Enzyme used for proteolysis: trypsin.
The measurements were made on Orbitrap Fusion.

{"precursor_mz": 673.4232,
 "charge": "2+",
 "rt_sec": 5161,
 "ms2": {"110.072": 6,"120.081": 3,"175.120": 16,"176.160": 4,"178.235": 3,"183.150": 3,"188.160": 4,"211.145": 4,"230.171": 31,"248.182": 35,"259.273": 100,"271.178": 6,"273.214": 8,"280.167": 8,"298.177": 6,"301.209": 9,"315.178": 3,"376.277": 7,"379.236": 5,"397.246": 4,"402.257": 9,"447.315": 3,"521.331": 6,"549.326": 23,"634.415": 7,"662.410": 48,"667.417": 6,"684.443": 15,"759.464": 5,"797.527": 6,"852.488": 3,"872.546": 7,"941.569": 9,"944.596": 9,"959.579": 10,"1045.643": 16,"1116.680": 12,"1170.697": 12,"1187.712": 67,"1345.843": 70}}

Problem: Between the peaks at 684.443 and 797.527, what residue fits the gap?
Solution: Gap of 113.084 observed, consistent with residue mass 113.084 for leucine or isoleucine (L/I).

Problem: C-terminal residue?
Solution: Arginine [R].

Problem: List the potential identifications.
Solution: (tmt)-ATFLPLSVIR
Assignment confidence: 0.99

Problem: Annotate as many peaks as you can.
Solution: F immonium 120.081 | y1 175.120 | whole tag 230.171 | y2-NH3 271.178 | a1 273.214 | int PLS-H2O 280.167 | int PLS 298.177 | b1 301.209 | int PLSV 397.246 | b2 402.257 | a3 521.331 | b3 549.326 | a4 634.415 | b4 662.410 | y6-NH3 667.417 | y6 684.443 | b5 759.464 | y7 797.527 | b6 872.546 | b7-H2O 941.569 | y8 944.596 | b7 959.579 | y9 1045.643 | precursor 1345.843

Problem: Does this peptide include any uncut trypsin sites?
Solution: Missed cleavages: none.

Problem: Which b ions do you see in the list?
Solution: b1, b2, b3, b4, b5, b6 and b7.